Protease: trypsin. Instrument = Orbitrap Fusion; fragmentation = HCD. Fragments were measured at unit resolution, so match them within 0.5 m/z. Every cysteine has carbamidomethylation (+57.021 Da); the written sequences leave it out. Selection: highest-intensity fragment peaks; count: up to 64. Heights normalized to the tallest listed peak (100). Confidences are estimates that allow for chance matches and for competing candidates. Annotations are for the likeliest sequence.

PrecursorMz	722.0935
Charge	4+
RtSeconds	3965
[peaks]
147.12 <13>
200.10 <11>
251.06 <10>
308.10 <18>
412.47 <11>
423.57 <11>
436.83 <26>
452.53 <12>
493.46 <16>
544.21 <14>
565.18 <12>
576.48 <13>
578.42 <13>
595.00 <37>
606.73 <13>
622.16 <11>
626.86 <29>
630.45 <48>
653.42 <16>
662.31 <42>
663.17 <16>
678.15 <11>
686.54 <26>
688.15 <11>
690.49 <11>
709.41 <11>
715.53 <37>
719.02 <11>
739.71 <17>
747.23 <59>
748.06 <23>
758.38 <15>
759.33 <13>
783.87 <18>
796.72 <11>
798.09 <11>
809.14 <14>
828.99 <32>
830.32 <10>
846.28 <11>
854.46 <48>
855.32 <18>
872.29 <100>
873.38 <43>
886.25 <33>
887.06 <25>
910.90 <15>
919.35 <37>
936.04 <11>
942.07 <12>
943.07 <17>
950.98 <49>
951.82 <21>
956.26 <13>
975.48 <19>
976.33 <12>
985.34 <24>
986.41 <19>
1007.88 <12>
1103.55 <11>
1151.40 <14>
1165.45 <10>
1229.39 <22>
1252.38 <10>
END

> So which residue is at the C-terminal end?
Lysine, K.

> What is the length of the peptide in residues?
Length: 27 residues.

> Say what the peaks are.
565.18 [y5], 846.28 [y8], 423.57 [y8^2], 1151.40 [y11], 1252.38 [y12], 626.86 [y12^2], 662.31 [y13^2], 719.02 [y14^2], 747.23 [y15^2], 828.99 [y16^2], 886.25 [y17^2], 950.98 [y18^2], 1007.88 [y19^2], 251.06 [b2], 308.10 [b3], 872.29 [b8], 436.83 [b8^2], 985.34 [b9], 1229.39 [b11], 758.38 [b7 or y21-H2O^3], 873.38 [b8 isotope], 986.41 [b9 isotope]

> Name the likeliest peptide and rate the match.
IHGISSYNIEDYGLATASM(ox)HGSGLTM(ox)K
Certainty: very strong
Could also be: none found

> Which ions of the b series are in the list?
b2, b3, b8, b9 and b11.

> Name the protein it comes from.
2,4-diaminopentanoate dehydrogenase C-terminal domain-containing protein (HMPREF0389_01077, D6GQV1), residues 155 to 181.

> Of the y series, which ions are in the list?
y5, y8, y11, y12, y13, y14, y15, y16, y17, y18 and y19.